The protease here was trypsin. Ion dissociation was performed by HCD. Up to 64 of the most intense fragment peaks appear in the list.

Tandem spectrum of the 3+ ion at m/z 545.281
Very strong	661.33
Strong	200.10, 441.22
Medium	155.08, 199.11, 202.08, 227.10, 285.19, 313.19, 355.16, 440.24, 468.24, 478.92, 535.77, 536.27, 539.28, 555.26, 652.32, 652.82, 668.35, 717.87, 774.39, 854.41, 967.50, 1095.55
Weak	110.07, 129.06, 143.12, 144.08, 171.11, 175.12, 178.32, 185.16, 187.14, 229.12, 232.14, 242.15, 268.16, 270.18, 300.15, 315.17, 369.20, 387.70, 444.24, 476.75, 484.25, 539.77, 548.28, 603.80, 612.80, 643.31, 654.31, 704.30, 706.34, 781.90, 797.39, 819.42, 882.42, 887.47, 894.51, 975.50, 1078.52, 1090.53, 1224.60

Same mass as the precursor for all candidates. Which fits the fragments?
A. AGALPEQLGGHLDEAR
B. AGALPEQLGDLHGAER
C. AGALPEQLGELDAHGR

The answer is C. Totals of matched b and y ions: 16 for A, 16 for B and 21 for C.

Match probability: 0.99
Labelled peaks: {"Imm-H": 110.07, "b2": 129.06, "int LG-CO": 143.12, "int LG": 171.11, "y1": 175.12, "int PE-CO": 199.11, "b3": 200.10, "int PE": 227.10, "int LD": 229.12, "y2": 232.14, "int QL": 242.15, "a4": 285.19, "int LGE": 300.15, "b4": 313.19, "int PEQ": 355.16, "y3": 369.20, "y4": 440.24, "int LPEQ": 468.24, "y13^3+": 478.92, "y9^2+": 484.25, "b6": 539.28, "y10-NH3^2+": 539.77, "y10^2+": 548.28, "y5": 555.26, "y11-H2O^2+": 603.80, "y11^2+": 612.80, "y12-H2O^2+": 652.32, "y12-NH3^2+": 652.82, "int PEQLGE": 654.31, "y12^2+": 661.33, "y6": 668.35, "y13^2+": 717.87, "y15^2+": 781.90, "y7": 797.39, "y8": 854.41, "y9": 967.50, "y10-NH3": 1078.52, "y10": 1095.55, "y11": 1224.60}